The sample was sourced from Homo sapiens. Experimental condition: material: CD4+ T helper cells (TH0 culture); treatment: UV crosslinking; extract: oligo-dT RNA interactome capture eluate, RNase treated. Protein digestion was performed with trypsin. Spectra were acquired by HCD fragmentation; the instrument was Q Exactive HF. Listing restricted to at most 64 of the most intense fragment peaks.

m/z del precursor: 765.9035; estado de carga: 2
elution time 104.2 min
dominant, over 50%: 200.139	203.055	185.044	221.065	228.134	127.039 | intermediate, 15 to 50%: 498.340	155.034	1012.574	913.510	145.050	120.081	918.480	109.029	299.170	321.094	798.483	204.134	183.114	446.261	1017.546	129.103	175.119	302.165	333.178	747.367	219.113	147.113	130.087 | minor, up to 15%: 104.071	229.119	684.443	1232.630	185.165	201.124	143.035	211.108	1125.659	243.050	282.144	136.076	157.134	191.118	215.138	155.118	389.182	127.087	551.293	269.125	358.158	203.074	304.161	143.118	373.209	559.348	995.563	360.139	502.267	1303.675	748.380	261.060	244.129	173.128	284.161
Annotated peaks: y_1+ +K 147.113 | y_2+ +E[Carbamidomethyl] 333.178 | y_3+ +L 446.261 | y_4+ +I 559.348 | y_7+ +TEE 918.480 | y_8+ +V 1017.546 | y_10+ +NT 1232.630 | y_11+ +A 1303.675 | b_2+ +NL 228.134 | b_3+ +A 299.170 | y_1-H2O+ 129.103 | y_1-NH3+ 130.087 | y_9-NH3++ 551.293 | b_2-NH3+ 211.108 | b_3-NH3+ 282.144 | a_2+ 200.139 | internal-TEE 360.139
Putative IDs:
* NLANTVTEEILE[Carbamidomethyl]K (0.75)
* none of these (0.25)
Observed mass: 1529.792 Da